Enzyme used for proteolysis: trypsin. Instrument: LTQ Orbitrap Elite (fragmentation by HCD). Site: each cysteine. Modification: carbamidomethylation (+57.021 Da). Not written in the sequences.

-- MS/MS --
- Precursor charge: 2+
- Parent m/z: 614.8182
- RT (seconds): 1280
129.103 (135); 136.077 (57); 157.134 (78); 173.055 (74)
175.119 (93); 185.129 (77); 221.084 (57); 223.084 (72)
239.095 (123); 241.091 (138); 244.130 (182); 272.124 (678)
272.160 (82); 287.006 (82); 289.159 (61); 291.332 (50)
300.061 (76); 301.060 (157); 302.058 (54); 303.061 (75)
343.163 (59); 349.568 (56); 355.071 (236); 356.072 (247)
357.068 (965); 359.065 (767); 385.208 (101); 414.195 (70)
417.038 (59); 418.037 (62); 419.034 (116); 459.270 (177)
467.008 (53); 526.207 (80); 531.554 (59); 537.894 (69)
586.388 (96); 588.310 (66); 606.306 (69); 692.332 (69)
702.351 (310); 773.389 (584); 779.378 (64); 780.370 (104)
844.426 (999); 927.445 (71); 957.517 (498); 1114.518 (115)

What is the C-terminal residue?
R = arginine.

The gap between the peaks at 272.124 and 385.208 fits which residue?
The gap comes to 113.084. The residue that fits is leucine or isoleucine (L/I), residue mass 113.084.

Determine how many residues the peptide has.
Its length is 12 residues.

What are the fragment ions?
157.134 internal-IA-CO; 173.055 b2; 175.119 y1; 185.129 internal-IA; 244.130 a3; 272.124 b3; 289.159 y2; 343.163 y6-NH3 2+; 385.208 b4; 414.195 internal-NEAV; 459.270 y4; 588.310 y5; 606.306 p-NH3 2+; 702.351 y6; 773.389 y7; 844.426 y8; 957.517 y9

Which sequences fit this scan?
DGVIAANEAVNR (0.99)

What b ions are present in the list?
b2, b3 and b4.

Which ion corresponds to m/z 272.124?
The ion observed at m/z 272.124 is b3. It represents the first 3 residues (DGV), charge 1+.

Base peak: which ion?
m/z 844.426 corresponds to y8, i.e. the last 8 residues (AANEAVNR), charge 1+.

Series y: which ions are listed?
y1, y2, y4, y5, y6, y7, y8 and y9.